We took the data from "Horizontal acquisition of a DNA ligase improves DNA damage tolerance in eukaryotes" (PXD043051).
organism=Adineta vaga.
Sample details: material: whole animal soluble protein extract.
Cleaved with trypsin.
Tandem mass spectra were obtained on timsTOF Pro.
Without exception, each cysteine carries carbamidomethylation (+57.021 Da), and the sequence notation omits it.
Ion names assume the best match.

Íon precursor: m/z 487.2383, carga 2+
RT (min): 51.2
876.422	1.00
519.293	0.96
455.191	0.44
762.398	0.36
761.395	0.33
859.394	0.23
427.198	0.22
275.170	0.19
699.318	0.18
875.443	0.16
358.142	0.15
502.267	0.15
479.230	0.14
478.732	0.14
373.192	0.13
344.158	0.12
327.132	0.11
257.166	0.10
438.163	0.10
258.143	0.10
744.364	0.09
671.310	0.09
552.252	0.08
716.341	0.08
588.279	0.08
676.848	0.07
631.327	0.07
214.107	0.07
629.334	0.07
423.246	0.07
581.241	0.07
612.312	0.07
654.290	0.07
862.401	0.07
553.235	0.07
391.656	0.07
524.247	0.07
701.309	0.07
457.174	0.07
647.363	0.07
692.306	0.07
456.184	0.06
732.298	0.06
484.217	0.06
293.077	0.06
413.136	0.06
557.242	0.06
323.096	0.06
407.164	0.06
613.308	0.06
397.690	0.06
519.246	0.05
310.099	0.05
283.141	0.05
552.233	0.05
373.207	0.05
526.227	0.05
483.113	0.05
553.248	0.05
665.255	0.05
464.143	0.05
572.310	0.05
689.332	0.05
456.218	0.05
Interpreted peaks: 275.17: y2, 519.29: y4, 647.36: y5, 761.40: y6, 876.42: y7, 327.13: b3, 455.19: b4, 552.23: b5, 699.32: b6, 258.14: y2-17, 502.27: y4-17, 744.36: y6-17, 859.39: y7-17, 310.10: b3-17, 438.16: b4-17, 524.25: a5, 478.73: precursor-17(2+), 479.23: precursor-17(2+) isotope
Rank 1: PDNQPFQK
Certainty: confident
PTMs: none | Elemental formula: C43H64N12O14 | Theoretical neutral mass: 972.4665 Da | Error: -4.6 ppm | Matched intensity: 54% | Specificity: one end was not made by the enzyme